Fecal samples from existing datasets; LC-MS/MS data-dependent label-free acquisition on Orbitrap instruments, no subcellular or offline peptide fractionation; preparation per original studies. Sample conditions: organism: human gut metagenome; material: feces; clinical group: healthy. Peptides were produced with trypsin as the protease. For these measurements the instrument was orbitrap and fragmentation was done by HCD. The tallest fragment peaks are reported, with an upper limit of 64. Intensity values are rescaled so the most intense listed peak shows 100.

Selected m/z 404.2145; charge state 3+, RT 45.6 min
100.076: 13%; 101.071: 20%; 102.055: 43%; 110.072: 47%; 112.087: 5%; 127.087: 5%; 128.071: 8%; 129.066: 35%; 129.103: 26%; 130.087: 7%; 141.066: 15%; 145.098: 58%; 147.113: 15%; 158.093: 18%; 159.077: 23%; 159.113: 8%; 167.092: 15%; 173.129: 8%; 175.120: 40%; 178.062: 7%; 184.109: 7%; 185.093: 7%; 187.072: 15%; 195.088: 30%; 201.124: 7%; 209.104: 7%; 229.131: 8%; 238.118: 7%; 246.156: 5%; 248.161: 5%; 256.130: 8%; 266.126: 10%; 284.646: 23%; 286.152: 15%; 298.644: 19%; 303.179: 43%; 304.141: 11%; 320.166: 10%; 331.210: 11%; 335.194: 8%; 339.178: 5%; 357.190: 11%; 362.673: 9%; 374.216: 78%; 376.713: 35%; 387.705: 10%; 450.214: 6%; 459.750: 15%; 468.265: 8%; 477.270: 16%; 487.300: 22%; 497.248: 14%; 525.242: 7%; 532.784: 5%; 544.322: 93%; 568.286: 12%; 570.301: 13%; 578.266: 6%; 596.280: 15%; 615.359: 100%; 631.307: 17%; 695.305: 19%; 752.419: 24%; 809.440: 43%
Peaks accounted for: no ion series assigned
Best match: no reliable match
Measured neutral mass: 1209.622 Da